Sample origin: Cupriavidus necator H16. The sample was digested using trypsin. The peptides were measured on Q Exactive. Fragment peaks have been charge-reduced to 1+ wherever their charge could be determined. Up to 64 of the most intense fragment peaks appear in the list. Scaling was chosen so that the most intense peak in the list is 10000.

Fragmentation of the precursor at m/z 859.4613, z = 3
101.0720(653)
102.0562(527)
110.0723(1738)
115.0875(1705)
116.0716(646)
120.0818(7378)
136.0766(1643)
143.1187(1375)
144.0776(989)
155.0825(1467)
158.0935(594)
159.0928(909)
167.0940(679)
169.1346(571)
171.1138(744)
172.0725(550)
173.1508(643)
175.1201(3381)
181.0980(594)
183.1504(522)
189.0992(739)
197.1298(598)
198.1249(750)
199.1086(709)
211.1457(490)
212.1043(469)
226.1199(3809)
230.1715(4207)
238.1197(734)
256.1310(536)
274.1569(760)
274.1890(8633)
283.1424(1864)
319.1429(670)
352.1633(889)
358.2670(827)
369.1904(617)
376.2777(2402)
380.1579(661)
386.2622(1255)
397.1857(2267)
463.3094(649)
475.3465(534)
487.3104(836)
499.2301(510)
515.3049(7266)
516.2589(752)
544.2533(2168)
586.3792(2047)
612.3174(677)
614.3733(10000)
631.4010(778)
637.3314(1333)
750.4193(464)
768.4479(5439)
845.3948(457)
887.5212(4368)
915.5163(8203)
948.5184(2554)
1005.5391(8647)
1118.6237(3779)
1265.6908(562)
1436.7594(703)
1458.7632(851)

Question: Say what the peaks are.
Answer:
101.0720: imm. Q
102.0562: imm. E
120.0818: imm. F
143.1187: int. IG-CO
144.0776: int. GN-CO
155.0825: int. PG
158.0935: y1-NH3
169.1346: int. VP-CO
171.1138: int. IG
172.0725: int. GN
175.1201: y1
181.0980: int. PT-H2O
197.1298: int. VP
198.1249: int. PQ-CO
199.1086: int. PT
226.1199: int. PQ
230.1715: whole tag
238.1197: int. GPT-H2O
256.1310: int. GPT
274.1890: y2
283.1424: int. PQG
319.1429: int. GNF
358.2670: a2
386.2622: b2
397.1857: int. PQGN
487.3104: a3
515.3049: b3
544.2533: int. PQGNF
586.3792: a4
614.3733: b4
637.3314: y5
750.4193: y6
768.4479: b6
887.5212: a7
915.5163: b7
948.5184: y8
1005.5391: y9
1118.6237: y10
1265.6908: y11
1436.7594: y13
1458.7632: b12

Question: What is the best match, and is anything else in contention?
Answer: (+229.16)-GVEVPGFPQGNFIGPTIFTDVR
Chance of being right: 0.99

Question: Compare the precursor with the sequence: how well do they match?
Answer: Theory gives m/z 859.4619; the error is then -0.7 ppm.

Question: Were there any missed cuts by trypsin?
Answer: Missed cleavages: none.